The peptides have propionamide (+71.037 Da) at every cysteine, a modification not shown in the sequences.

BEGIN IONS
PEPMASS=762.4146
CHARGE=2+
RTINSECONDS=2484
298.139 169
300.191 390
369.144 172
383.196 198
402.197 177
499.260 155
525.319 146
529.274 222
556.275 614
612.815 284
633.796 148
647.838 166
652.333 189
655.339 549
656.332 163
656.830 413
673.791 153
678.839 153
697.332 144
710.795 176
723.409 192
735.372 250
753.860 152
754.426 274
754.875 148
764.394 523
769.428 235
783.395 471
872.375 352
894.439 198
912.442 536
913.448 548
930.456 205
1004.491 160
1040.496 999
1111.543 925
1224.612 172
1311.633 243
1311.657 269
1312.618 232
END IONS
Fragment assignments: 300.191 -> b3 | 383.196 -> y8-H2O++ | 499.260 -> y5 | 556.275 -> y6 | 612.815 -> y12++ | 655.339 -> y7 | 656.332 -> y13++ | 723.409 -> b7-H2O | 783.395 -> y8 | 894.439 -> y9-H2O | 912.442 -> y9 | 913.448 -> y9 iso1 | 1040.496 -> y10 | 1111.543 -> y11 | 1224.612 -> y12 | 1311.657 -> y13
Sequences that fit:
#1 VLSLAQEQVGGS(-18.01)PEK - 0.50
#2 VLSLAQEQVGGSPE(-18.01)K - 0.35
Precursor neutral mass: 1522.815 Da

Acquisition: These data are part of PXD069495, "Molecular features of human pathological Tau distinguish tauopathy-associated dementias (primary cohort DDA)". The sample was prepared from Homo sapiens. Sample details: material: cerebral cortex; clinical group: Alzheimer disease; extract: sarkosyl-insoluble fraction. The digestion used trypsin. Spectrometer: timsTOF Pro.